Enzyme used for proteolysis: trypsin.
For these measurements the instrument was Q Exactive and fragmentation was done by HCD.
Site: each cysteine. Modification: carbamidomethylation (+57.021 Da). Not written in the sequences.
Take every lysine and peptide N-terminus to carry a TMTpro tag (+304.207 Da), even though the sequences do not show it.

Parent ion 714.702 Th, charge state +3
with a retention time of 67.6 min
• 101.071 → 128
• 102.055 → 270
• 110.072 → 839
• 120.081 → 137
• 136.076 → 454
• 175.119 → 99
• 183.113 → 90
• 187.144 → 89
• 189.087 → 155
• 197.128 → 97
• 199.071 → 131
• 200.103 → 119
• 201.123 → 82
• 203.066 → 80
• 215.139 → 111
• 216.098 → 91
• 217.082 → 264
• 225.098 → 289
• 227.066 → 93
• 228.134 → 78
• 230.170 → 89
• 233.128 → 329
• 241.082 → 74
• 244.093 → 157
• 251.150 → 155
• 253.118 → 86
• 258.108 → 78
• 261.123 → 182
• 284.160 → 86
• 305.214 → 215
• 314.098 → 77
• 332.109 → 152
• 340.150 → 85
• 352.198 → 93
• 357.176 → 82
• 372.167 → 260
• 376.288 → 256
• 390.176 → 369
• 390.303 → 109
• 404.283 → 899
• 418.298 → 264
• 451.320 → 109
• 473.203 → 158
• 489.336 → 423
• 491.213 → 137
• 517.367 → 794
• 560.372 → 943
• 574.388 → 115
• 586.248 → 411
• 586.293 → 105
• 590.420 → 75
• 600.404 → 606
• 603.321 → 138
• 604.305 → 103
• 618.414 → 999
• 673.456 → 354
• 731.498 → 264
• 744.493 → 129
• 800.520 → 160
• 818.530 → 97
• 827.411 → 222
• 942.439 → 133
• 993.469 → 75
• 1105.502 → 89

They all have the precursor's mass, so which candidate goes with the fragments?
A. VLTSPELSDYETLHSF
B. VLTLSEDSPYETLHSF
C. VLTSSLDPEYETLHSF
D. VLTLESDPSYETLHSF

B, that is, VLTLSEDSPYETLHSF. The b and y ions that match come to 6 for A, 9 for B, 6 for C and 7 for D.

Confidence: firm
Peak assignments:
- 102.055: imm E
- 110.072: imm H
- 120.081: imm F
- 136.076: imm Y
- 183.113: internal-LS-H2O
- 187.144: internal-LT-CO
- 189.087: internal-SE-CO
- 197.128: internal-LT-H2O
- 199.071: internal-SE-H2O
- 201.123: internal-LS
- 203.066: internal-DS
- 215.139: internal-LT
- 217.082: internal-SE
- 225.098: internal-HS
- 233.128: internal-PY-CO
- 251.150: internal-LH
- 253.118: y(2)
- 261.123: internal-PY
- 305.214: cleaved tag
- 314.098: internal-SED-H2O
- 332.109: internal-SED
- 352.198: internal-TLH
- 372.167: y(3)-H2O
- 376.288: a(1)
- 390.176: y(3)
- 404.283: b(1)
- 491.213: internal-PYET
- 517.367: b(2)
- 586.293: y(5)-H2O
- 590.420: a(3)
- 600.404: b(3)-H2O
- 604.305: y(5)
- 618.414: b(3)
- 731.498: b(4)
- 800.520: b(5)-H2O
- 818.530: b(5)
- 993.469: y(8)